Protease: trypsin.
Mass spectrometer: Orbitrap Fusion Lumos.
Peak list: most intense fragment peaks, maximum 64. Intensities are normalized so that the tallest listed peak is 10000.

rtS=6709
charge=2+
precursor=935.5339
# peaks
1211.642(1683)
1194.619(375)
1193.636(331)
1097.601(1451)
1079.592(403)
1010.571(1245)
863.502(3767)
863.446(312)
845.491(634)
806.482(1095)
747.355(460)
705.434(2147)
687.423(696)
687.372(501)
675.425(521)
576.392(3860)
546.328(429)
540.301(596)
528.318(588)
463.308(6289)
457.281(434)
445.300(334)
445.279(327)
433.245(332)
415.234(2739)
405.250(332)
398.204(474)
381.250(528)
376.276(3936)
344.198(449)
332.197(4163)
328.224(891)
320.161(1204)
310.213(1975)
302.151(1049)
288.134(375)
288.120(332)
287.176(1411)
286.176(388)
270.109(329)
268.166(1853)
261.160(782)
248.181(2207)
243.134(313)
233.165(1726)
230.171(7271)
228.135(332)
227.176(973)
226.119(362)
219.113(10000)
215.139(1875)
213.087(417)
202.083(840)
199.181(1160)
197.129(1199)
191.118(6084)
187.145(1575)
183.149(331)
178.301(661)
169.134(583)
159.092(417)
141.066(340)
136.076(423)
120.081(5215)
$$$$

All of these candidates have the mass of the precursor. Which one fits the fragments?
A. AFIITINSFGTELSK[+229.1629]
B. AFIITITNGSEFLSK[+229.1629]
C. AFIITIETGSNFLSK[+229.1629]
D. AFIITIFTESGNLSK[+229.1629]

A
Matched b and y ions: 13 for A, 8 for B, 8 for C and 9 for D.

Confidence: very high
Peak identities:
120.081 F immonium
187.145 int(IT-CO)
191.118 a2
197.129 int(IT-H2O)
199.181 int(II-CO)
202.083 int(NS)
215.139 int(IT)
219.113 b2
227.176 int(II)
228.135 int(IN)
230.171 tag ion
233.165 int(FI-CO)
243.134 int(EL)
261.160 int(FI)
270.109 int(GTE-H2O)
288.120 int(GTE)
310.213 int(IIT-H2O)
328.224 int(IIT)
332.197 b3
376.276 y1
445.279 b4
445.300 y2-H2O
463.308 y2
528.318 b5-H2O
540.301 y8-H2O++
546.328 b5
576.392 y3
687.423 y4-H2O
705.434 y4
806.482 y5
845.491 y6-H2O
863.502 y6
1010.571 y7
1079.592 y8-H2O
1097.601 y8
1193.636 y9-H2O
1194.619 y9-NH3
1211.642 y9